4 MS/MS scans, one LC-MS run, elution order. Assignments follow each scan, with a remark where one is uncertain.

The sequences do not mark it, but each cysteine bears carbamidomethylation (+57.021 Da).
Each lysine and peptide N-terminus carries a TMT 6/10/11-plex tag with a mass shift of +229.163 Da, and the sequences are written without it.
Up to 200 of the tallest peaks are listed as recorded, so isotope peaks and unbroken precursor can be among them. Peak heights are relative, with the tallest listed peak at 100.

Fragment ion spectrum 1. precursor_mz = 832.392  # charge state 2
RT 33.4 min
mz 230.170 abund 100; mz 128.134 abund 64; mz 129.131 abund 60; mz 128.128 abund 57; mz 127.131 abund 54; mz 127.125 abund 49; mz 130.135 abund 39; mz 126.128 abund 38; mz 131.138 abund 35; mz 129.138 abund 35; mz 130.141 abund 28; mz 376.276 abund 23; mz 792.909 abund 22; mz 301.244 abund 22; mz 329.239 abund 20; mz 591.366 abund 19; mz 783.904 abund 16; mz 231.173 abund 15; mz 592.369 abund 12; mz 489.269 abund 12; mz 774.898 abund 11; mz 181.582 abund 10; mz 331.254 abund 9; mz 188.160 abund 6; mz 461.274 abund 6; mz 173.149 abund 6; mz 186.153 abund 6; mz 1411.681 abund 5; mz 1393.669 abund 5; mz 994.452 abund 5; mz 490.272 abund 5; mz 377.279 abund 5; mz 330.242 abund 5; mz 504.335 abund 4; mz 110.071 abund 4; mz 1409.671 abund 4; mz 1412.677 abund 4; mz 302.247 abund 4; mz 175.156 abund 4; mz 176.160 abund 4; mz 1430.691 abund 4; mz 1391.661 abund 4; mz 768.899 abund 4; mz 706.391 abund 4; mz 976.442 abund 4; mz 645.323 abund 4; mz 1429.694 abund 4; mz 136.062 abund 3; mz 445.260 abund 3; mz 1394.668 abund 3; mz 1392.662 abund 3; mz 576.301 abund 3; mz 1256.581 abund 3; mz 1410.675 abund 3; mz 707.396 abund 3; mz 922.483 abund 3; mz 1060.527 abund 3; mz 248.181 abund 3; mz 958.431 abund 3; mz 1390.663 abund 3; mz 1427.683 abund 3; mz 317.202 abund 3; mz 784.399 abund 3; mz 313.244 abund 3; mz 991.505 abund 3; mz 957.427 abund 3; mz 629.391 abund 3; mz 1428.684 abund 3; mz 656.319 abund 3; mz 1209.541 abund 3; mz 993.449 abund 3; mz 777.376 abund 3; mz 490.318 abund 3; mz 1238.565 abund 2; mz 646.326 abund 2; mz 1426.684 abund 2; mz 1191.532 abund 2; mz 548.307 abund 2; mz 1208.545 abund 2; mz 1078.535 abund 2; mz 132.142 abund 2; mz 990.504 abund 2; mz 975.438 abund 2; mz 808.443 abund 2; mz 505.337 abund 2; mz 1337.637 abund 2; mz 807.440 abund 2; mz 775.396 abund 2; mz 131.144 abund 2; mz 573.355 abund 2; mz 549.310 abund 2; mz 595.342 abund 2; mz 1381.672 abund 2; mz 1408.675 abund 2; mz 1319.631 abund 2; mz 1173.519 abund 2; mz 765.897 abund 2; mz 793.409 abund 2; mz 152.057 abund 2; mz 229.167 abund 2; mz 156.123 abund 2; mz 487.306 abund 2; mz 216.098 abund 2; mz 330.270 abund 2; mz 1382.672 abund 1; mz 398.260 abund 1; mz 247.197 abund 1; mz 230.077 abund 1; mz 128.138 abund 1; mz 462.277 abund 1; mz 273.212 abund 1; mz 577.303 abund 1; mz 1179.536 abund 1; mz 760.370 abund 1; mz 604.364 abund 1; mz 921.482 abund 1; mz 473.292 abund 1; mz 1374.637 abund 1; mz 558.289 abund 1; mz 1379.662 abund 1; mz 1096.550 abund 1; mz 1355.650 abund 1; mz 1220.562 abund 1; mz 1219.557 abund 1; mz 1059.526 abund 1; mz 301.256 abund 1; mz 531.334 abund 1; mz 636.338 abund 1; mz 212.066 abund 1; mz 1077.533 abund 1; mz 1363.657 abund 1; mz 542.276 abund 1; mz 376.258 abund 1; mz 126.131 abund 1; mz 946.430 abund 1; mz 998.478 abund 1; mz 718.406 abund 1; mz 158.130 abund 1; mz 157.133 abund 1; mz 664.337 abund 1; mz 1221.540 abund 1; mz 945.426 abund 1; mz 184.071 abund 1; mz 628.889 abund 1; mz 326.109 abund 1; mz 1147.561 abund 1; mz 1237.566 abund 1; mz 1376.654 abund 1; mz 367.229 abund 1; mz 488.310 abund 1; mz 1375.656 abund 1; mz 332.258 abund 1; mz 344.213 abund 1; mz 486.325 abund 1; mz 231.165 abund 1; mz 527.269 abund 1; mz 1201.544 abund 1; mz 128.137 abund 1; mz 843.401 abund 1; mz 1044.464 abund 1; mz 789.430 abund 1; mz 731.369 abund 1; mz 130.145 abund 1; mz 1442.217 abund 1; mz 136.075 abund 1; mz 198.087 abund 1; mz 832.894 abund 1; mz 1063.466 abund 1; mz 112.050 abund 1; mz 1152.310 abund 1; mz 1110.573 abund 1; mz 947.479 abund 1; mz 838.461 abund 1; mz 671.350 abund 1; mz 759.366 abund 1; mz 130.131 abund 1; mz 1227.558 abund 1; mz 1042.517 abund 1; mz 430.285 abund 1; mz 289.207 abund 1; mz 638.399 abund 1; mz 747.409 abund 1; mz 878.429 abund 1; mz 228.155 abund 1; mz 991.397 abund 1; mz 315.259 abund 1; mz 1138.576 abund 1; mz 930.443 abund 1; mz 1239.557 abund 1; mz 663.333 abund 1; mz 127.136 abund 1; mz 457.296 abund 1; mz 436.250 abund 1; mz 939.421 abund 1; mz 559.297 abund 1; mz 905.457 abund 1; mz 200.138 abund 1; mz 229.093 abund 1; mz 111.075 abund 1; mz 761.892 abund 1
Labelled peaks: 376.276 is y1, 504.335 is y2, 591.366 is y3, 706.391 is y4, 807.440 is y5, 921.482 is y6, 329.239 is b1, 489.269 is b2, 576.301 is b3, 486.325 is y2-H2O, 487.306 is y2-NH3, 573.355 is y3-H2O, 789.430 is y5-H2O, 990.504 is y7-H3PO4, 1077.533 is y8-H3PO4, 1237.566 is y9-H3PO4, 558.289 is b3-H2O, 645.323 is b4-H3PO4, 759.366 is b5-H3PO4, 975.438 is b7-H3PO4, 301.244 is a1, 461.274 is a2, 548.307 is a3, 230.170 is tag ion, 126.128 is reporter, 126.131 is reporter, 127.125 is reporter, 127.131 is reporter, 127.136 is reporter, 128.128 is reporter, 128.134 is reporter, 128.137 is reporter, 128.138 is reporter, 129.131 is reporter, 129.138 is reporter, 130.131 is reporter, 130.135 is reporter, 130.141 is reporter, 130.145 is reporter, 131.138 is reporter, 131.144 is reporter, 132.142 is reporter isotope, 231.173 is tag ion isotope, 302.247 is a1 isotope, 330.242 is b1 isotope, 377.279 is y1 isotope, 462.277 is a2 isotope, 488.310 is y2-NH3 isotope, 490.272 is b2 isotope, 505.337 is y2 isotope, 549.310 is a3 isotope, 559.297 is b3-H2O isotope, 577.303 is b3 isotope, 592.369 is y3 isotope, 646.326 is b4-H3PO4 isotope, 707.396 is y4 isotope
Sequence: VCSS[Phospho]NTDSQK - 90%
Mods: phosphorylation on S4
From protein: Uncharacterized protein (PF3D7_0821400, Q8IB48)
Taxon: Plasmodium falciparum

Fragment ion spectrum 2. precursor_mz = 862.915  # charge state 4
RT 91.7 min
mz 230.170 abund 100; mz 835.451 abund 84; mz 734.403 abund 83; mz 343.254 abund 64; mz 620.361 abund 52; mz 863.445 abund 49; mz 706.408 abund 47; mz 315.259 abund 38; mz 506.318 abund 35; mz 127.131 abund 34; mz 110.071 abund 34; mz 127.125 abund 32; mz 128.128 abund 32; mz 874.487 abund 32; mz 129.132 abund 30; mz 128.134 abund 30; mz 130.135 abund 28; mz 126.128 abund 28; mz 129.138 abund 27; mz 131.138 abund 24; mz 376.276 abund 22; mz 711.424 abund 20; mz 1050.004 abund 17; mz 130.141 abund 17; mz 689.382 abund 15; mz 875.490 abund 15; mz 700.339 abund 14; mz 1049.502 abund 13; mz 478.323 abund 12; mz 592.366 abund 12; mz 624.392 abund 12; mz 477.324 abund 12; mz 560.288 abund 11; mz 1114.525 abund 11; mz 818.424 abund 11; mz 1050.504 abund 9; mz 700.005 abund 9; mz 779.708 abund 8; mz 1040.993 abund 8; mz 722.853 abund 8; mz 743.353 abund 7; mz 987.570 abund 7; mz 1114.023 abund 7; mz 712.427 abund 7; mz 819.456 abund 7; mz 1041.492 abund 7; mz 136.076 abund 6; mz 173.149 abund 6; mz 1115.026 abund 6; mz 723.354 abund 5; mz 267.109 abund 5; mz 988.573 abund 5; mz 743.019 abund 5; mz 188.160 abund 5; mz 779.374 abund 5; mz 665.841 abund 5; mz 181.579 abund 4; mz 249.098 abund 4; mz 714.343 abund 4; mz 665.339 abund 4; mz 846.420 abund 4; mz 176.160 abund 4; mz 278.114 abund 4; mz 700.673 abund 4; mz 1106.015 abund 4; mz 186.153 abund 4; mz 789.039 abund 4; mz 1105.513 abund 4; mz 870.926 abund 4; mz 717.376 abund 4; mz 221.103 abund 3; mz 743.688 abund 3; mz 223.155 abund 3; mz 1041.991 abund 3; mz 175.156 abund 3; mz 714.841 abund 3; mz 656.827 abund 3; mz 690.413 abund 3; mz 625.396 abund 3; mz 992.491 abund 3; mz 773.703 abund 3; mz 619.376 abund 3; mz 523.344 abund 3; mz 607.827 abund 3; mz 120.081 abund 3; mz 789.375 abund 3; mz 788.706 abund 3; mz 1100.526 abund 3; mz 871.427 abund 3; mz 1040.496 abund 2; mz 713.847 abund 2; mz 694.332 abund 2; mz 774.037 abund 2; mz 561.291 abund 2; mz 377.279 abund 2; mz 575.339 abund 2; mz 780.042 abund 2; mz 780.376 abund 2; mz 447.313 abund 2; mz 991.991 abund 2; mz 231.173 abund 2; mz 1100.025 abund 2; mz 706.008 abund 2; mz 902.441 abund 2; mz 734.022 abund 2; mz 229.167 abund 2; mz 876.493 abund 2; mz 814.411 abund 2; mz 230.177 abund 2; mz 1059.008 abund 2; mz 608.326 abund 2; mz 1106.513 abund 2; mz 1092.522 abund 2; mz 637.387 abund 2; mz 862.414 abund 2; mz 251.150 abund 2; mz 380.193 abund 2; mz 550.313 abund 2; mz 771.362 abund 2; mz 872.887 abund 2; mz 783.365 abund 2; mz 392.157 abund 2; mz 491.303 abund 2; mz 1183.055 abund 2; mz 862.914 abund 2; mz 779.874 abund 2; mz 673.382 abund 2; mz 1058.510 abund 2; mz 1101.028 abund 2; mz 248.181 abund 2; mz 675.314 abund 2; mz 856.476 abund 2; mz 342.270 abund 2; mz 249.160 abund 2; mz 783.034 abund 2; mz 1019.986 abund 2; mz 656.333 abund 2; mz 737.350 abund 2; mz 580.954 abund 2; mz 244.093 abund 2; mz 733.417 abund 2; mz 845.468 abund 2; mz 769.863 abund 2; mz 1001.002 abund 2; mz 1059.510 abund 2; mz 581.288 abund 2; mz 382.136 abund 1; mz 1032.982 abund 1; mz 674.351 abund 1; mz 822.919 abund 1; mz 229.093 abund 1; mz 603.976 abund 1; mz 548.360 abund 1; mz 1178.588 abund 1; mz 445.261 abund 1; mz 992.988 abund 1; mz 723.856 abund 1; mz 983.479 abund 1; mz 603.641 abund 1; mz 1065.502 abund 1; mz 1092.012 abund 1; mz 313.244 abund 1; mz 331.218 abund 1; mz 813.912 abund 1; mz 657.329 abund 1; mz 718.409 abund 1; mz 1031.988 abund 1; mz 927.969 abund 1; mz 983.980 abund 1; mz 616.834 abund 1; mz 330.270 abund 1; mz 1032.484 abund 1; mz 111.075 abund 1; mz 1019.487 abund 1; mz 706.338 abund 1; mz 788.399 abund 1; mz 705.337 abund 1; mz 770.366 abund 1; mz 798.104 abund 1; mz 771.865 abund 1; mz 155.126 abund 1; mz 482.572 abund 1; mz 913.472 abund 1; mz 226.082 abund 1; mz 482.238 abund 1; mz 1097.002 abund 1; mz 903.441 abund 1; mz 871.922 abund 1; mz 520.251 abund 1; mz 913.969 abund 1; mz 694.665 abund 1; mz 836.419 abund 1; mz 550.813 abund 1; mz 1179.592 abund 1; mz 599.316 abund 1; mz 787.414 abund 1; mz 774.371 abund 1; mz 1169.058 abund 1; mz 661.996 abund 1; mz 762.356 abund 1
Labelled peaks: 376.276 is y1, 477.324 is y2, 624.392 is y3, 711.424 is y4, 874.487 is y5, 987.570 is y6, 331.218 is b1, 445.261 is b2, 560.288 is b3, 787.414 is b5, 550.313 is b7++, 607.827 is b8++, 665.339 is b9++, 722.853 is b10++, 482.238 is b10+++, 520.251 is b11+++, 836.419 is b12++, 856.476 is y5-H2O, 599.316 is b8-NH3++, 656.827 is b9-NH3++, 713.847 is b10-H2O++, 714.343 is b10-NH3++, 771.362 is b11-NH3++, 870.926 is b13-H3PO4++, 991.991 is b15-H3PO4++, 1049.502 is b16-H3PO4++, 1114.023 is b17-H3PO4++, 862.914 is parent++++, 380.193 is int EHI, 382.136 is int DEH, 110.071 is immonium H, 120.081 is immonium F, 136.076 is immonium Y, 230.170 is tag ion, 126.128 is reporter, 127.125 is reporter, 127.131 is reporter, 128.128 is reporter, 128.134 is reporter, 129.132 is reporter, 129.138 is reporter, 130.135 is reporter, 130.141 is reporter, 131.138 is reporter, 111.075 is immonium H isotope, 231.173 is tag ion isotope, 377.279 is y1 isotope, 482.572 is b10+++ isotope, 550.813 is b7++ isotope, 561.291 is b3 isotope, 608.326 is b8++ isotope, 625.396 is y3 isotope, 657.329 is b9-NH3++ isotope, 665.841 is b9++ isotope, 712.427 is y4 isotope, 714.841 is b10-NH3++ isotope, 723.354 is b10++ isotope, 723.856 is b10++ 2nd isotope, 771.865 is b11-NH3++ isotope, 871.427 is b13-H3PO4++ isotope, 871.922 is b13-H3PO4++ 2nd isotope, 875.490 is y5 isotope, 876.493 is y5 2nd isotope, 988.573 is y6 isotope, 992.491 is b15-H3PO4++ isotope, 992.988 is b15-H3PO4++ 2nd isotope, 1050.004 is b16-H3PO4++ isotope, 1050.504 is b16-H3PO4++ 2nd isotope, 1114.525 is b17-H3PO4++ isotope, 1115.026 is b17-H3PO4++ 2nd isotope
Sequence: TNDINRRDDDNIS[Phospho]IEDEHIYSFTK - 99%
Mods: phosphorylation on S13
From protein: Zinc finger protein, putative (PF3D7_1208800, Q8I5W0)
Taxon: Plasmodium falciparum

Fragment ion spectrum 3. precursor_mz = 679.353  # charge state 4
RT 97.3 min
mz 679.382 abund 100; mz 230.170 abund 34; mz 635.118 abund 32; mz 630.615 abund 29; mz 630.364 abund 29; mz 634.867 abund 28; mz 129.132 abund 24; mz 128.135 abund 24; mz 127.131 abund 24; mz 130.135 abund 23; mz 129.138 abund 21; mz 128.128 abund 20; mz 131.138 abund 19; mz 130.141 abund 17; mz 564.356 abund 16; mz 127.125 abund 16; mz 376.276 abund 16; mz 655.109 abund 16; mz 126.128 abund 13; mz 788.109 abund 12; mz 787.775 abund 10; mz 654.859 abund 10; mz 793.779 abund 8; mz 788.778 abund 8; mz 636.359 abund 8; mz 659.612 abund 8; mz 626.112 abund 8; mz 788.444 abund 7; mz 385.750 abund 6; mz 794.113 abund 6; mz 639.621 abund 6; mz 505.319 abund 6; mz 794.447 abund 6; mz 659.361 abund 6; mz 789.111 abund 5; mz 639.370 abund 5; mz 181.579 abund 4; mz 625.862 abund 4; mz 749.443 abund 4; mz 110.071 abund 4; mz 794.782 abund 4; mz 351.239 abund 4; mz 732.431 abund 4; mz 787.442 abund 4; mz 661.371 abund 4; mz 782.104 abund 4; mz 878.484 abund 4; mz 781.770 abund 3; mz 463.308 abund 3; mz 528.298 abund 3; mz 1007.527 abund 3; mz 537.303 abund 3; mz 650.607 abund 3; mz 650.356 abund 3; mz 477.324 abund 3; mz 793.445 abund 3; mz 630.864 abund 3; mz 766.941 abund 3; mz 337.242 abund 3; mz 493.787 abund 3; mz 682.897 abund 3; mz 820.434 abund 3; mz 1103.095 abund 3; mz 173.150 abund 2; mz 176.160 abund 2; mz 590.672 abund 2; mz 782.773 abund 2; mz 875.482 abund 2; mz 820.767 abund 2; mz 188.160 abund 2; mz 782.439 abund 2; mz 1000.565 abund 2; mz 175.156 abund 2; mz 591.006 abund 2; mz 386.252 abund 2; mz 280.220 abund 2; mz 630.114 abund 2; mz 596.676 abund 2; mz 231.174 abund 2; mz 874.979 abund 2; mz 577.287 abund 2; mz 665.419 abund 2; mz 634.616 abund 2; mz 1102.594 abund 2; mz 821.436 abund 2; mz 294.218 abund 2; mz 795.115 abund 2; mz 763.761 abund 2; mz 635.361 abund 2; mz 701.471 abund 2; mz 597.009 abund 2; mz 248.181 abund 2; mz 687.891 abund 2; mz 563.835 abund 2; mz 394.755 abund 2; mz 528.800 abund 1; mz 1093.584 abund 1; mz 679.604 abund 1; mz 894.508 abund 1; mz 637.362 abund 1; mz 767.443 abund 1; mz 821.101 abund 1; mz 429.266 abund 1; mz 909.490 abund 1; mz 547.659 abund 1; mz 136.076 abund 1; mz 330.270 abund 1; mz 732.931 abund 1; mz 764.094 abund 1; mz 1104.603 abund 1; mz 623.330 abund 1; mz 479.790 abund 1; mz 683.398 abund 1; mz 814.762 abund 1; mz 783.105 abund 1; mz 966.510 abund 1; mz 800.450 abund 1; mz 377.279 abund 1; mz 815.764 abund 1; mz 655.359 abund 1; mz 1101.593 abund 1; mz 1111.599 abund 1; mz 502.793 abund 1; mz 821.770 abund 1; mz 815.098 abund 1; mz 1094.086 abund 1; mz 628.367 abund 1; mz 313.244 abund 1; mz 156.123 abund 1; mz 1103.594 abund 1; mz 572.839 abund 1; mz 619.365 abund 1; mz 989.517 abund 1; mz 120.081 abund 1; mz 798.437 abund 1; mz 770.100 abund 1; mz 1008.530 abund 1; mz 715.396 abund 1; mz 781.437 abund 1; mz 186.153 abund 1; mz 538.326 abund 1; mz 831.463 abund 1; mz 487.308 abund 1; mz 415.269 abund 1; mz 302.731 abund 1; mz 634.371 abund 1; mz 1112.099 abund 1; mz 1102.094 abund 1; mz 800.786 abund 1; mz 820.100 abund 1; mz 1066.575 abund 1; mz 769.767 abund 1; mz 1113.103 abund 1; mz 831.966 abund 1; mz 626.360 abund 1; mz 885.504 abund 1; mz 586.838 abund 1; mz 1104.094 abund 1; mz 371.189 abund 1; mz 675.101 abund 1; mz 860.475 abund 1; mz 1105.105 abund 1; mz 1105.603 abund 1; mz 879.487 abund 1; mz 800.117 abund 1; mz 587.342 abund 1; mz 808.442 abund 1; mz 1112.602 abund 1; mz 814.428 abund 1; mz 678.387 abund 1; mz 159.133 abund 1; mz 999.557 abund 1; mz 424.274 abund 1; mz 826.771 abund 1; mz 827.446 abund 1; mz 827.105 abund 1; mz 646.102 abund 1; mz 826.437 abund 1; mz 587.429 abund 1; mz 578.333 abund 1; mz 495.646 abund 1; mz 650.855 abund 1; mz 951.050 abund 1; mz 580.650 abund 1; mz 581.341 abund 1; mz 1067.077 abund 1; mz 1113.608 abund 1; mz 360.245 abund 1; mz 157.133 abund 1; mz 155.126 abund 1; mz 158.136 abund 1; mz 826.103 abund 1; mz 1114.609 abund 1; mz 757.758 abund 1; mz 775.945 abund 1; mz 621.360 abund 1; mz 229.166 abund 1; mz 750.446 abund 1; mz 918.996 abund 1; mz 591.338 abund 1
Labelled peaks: 376.276 is y1, 505.319 is y2, 636.359 is y3, 749.443 is y4, 878.484 is y5, 1007.527 is y6, 682.897 is y7++, 732.431 is y8++, 587.429 is b1, 294.218 is b1++, 701.471 is b2, 351.239 is b2++, 487.308 is y2-H2O, 860.475 is y5-H2O, 989.517 is y6-H2O, 766.941 is y9-H3PO4++, 831.463 is y10-H3PO4++, 874.979 is y11-H3PO4++, 385.750 is b3-H3PO4++, 429.266 is b4-H3PO4++, 493.787 is b5-H3PO4++, 577.287 is b6-H3PO4++, 654.859 is parent-H3PO4++++, 675.101 is parent-NH3++++, 230.170 is tag ion, 126.128 is reporter, 127.125 is reporter, 127.131 is reporter, 128.128 is reporter, 128.135 is reporter, 129.132 is reporter, 129.138 is reporter, 130.135 is reporter, 130.141 is reporter, 131.138 is reporter, 231.174 is tag ion isotope, 377.279 is y1 isotope, 386.252 is b3-H3PO4++ isotope, 637.362 is y3 isotope, 655.109 is parent-H3PO4++++ isotope, 655.359 is parent-H3PO4++++ 2nd isotope, 683.398 is y7++ isotope, 732.931 is y8++ isotope, 750.446 is y4 isotope, 767.443 is y9-H3PO4++ isotope, 831.966 is y10-H3PO4++ isotope, 875.482 is y11-H3PO4++ isotope, 879.487 is y5 isotope, 1008.530 is y6 isotope
Sequence: KNS[Phospho]SES[Phospho]VKEEIMEK - 80%; KNSS[Phospho]ES[Phospho]VKEEIMEK - 15%
From protein: Uncharacterized protein (PF3D7_1026600, Q8IJD6)
Taxon: Plasmodium falciparum

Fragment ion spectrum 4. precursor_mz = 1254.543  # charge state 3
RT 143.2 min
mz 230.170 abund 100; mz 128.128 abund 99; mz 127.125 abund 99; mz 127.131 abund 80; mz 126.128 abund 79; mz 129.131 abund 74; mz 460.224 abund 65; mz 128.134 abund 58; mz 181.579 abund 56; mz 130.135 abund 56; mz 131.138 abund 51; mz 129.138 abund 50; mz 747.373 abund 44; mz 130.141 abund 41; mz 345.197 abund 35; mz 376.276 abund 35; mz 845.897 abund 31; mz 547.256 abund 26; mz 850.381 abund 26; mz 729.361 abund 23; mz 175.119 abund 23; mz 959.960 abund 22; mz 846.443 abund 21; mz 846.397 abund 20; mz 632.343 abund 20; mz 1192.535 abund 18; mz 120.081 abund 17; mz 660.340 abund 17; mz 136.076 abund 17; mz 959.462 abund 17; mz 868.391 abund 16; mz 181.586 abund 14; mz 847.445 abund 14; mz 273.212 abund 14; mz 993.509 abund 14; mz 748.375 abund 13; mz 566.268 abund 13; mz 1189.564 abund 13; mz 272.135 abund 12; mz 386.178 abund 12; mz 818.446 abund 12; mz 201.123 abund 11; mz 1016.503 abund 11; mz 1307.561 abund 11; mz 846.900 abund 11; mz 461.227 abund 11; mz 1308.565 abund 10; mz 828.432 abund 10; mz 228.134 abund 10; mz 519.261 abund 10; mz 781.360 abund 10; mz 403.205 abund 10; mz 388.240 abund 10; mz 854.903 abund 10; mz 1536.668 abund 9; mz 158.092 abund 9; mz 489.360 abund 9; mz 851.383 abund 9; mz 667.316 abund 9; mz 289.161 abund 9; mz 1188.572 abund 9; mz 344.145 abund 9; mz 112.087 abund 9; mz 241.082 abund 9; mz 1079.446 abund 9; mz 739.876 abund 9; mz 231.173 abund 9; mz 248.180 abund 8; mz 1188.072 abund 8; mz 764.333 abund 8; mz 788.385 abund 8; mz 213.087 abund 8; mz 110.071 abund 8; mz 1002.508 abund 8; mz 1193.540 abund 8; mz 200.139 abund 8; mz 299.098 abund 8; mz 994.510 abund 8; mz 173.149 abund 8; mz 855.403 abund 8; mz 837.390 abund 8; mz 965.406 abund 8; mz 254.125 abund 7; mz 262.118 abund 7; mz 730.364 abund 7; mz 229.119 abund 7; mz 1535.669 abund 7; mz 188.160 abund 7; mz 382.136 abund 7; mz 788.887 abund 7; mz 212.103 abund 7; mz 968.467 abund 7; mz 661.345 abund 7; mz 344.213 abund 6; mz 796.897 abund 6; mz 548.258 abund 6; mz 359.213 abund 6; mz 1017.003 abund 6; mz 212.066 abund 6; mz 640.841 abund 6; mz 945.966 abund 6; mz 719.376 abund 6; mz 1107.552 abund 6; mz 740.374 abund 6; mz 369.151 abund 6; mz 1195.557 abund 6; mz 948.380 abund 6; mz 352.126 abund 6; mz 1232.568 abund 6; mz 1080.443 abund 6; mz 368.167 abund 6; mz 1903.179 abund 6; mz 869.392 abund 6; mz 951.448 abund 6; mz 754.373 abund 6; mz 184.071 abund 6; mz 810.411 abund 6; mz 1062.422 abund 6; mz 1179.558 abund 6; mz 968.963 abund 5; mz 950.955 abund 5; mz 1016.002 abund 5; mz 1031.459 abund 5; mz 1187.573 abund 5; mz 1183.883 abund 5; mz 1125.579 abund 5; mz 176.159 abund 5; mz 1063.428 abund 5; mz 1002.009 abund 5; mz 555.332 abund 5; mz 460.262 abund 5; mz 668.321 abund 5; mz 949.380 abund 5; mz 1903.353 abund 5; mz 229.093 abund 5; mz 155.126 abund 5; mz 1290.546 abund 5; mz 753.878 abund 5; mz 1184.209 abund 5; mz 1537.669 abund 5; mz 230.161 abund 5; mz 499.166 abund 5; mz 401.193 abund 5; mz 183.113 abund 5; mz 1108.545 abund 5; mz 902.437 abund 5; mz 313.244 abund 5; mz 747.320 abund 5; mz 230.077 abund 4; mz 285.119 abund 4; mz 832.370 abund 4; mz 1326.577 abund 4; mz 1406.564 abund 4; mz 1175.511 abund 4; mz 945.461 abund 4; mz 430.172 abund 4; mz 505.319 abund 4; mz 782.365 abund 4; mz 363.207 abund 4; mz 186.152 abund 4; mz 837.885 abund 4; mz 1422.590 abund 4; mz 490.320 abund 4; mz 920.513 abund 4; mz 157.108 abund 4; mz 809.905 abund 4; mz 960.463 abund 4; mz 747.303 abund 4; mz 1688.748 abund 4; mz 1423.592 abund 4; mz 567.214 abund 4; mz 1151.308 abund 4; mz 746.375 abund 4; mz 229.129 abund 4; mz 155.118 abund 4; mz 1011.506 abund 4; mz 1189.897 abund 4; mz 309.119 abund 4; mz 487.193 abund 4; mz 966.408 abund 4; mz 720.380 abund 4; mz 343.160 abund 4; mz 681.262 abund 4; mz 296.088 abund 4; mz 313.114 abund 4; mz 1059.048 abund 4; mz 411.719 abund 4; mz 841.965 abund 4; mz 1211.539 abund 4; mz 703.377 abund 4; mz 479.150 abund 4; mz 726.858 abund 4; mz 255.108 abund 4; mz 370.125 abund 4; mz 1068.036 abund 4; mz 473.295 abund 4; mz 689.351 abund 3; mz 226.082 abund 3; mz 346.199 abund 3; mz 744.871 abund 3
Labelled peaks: 175.119 is y1, 289.161 is y2, 403.205 is y3, 566.268 is y4, 667.316 is y5, 781.360 is y6, 345.197 is b1, 460.224 is b2, 547.256 is b3, 660.340 is b4, 747.373 is b5, 846.443 is b6, 993.509 is b7, 1107.552 is b8, 689.351 is b10++, 753.878 is b11++, 157.108 is y1-H2O, 158.092 is y1-NH3, 272.135 is y2-NH3, 386.178 is y3-NH3, 548.258 is y4-H2O, 764.333 is y6-NH3, 850.381 is y7-H3PO4, 965.406 is y8-H3PO4, 1079.446 is y9-H3PO4, 1192.535 is y10-H3PO4, 1307.561 is y11-H3PO4, 1422.590 is y12-H3PO4, 1535.669 is y13-H3PO4, 729.361 is b5-H2O, 828.432 is b6-H2O, 744.871 is b11-H2O++, 788.385 is b12-H3PO4++, 845.897 is b13-H3PO4++, 902.437 is b14-H3PO4++, 959.462 is b15-H3PO4++, 1016.002 is b16-H3PO4++, 1187.573 is b19-H3PO4++, 519.261 is a3, 632.343 is a4, 719.376 is a5, 818.446 is a6, 183.113 is int SL-H2O, 200.139 is int LN-CO, 201.123 is int SL, 228.134 is int LN, 229.093 is int NN, 229.119 is int DL, 230.077 is int ND, 262.118 is int FN, 343.160 is int DLN, 344.145 is int LDD, 112.087 is immonium R-NH3, 120.081 is immonium F, 136.076 is immonium Y, 230.170 is tag ion, 126.128 is reporter, 127.125 is reporter, 127.131 is reporter, 128.128 is reporter, 128.134 is reporter, 129.131 is reporter, 129.138 is reporter, 130.135 is reporter, 130.141 is reporter, 131.138 is reporter, 231.173 is tag ion isotope, 346.199 is b1 isotope, 461.227 is b2 isotope, 661.345 is b4 isotope, 668.321 is y5 isotope, 720.380 is a5 isotope, 730.364 is b5-H2O isotope, 748.375 is b5 isotope, 754.373 is b11++ isotope, 782.365 is y6 isotope, 788.887 is b12-H3PO4++ isotope, 846.397 is b13-H3PO4++ isotope, 846.900 is b13-H3PO4++ 2nd isotope, 847.445 is b6 isotope, 851.383 is y7-H3PO4 isotope, 959.960 is b15-H3PO4++ isotope, 960.463 is b15-H3PO4++ 2nd isotope, 966.408 is y8-H3PO4 isotope, 994.510 is b7 isotope, 1016.503 is b16-H3PO4++ isotope, 1017.003 is b16-H3PO4++ 2nd isotope, 1080.443 is y9-H3PO4 isotope, 1188.072 is b19-H3PO4++ isotope, 1188.572 is b19-H3PO4++ 2nd isotope, 1193.540 is y10-H3PO4 isotope, 1308.565 is y11-H3PO4 isotope, 1423.592 is y12-H3PO4 isotope, 1536.668 is y13-H3PO4 isotope, 1537.669 is y13-H3PO4 2nd isotope
Sequence: DDSLSVFNRNES[Phospho]DLNLLDDINDS[Phospho]NTYNNR - 99%
Mods: phosphorylation on S12 and phosphorylation on S23
From protein: Spindle assembly abnormal protein 4, putative (PF3D7_1458500, Q8IKP6)
Taxon: Plasmodium falciparum

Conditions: Species: Plasmodium falciparum 3D7. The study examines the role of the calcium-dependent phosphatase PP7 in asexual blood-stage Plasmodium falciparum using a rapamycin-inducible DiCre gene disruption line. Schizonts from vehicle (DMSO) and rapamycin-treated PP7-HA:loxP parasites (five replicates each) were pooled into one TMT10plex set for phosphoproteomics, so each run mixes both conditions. The proteins were cleaved with trypsin. Spectra from Orbitrap Eclipse, fragmentation method HCD.